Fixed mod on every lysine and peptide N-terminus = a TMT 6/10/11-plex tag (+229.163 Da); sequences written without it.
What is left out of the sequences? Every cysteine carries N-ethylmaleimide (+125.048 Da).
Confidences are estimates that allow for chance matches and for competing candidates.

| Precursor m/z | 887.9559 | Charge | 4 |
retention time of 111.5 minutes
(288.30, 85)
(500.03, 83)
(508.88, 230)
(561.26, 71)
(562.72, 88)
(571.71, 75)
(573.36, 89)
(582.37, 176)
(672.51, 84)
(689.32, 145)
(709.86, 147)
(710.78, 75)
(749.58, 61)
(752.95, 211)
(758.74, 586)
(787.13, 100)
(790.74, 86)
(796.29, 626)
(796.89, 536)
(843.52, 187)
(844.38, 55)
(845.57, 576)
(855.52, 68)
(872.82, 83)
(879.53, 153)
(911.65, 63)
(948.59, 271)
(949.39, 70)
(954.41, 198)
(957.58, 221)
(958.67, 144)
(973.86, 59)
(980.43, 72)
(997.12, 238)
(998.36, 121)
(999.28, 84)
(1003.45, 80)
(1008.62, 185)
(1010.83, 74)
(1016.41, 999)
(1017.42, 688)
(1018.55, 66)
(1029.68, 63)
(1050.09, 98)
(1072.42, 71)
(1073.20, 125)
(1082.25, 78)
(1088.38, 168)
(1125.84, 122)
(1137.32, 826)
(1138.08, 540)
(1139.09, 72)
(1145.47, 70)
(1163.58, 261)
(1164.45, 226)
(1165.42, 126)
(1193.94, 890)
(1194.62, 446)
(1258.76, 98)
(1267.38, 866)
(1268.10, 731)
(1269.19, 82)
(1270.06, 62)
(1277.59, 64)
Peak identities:
1016.41  y10
1193.94  b16(2+)
1267.38  b17(2+)
1137.32  b15(2+)
1017.42  y10 M+1
1163.58  y11
508.88  y10(2+)
1164.45  y11 M+1
957.58  b12(2+)
843.52  b11(2+)
582.37  y11(2+)
689.32  y7
787.13  b10(2+)
288.30  y2
672.51  b8(2+)
561.26  y5
1072.42  b14(2+)
1145.47  y11-H2O
Peptide call: DLLNKVDSDNLCTEEIFPTEGAGTDLR
ID confidence: high
Precursor mass error: +5.3 ppm | Intensity explained: 43% | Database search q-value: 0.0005 | Source protein: NADH-ubiquinone oxidoreductase 75 kDa subunit, mitochondrial (Ndufs1, Q91VD9) | Neutral mass: 3547.794 Da | Order not shown by the fragments: D1-S8, D9-N10, T13-E14, P18-E20, G21-A22, G23-D25, L26-R27

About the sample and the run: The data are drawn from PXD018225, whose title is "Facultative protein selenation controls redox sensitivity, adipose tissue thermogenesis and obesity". The origin of the sample is Mus musculus. The study developed a mass spectrometric method to detect selenium incorporated into proteins in place of sulfur, focusing on thermogenic adipose tissue in mice. It examined facultative selenocysteine incorporation at cysteine sites such as UCP1 C253 and the effect of dietary selenium supplementation. Enzyme used for proteolysis: trypsin. MS instrument: LTQ Orbitrap Velos | fragmentation: CID. Fragment masses are of low resolution, good to about 0.5 m/z.